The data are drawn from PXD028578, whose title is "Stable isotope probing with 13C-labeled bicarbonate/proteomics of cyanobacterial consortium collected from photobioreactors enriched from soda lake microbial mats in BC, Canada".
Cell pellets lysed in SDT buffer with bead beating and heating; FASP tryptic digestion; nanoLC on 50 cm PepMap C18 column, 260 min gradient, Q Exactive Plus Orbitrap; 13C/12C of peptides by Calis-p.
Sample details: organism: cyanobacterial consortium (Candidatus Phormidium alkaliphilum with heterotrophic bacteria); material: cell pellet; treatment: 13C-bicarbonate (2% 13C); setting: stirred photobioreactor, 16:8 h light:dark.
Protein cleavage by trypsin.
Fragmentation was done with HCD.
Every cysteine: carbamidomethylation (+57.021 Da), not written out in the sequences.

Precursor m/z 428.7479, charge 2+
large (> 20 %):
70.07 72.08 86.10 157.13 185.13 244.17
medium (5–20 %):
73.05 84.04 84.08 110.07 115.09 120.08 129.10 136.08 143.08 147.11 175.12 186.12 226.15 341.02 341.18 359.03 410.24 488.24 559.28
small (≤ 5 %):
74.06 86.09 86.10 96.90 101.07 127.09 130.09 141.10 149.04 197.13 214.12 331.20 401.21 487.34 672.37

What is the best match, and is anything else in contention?
1. IAIASPER, high

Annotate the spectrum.
70.07 imm P
84.04 imm E-H2O
86.10 imm L/I
157.13 a2
175.12 y1
185.13 b2
401.21 y3
488.24 y4
559.28 y5
672.37 y6

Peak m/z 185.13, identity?
Identity of m/z 185.13: b2 - the first 2 residues (IA), charge 1+.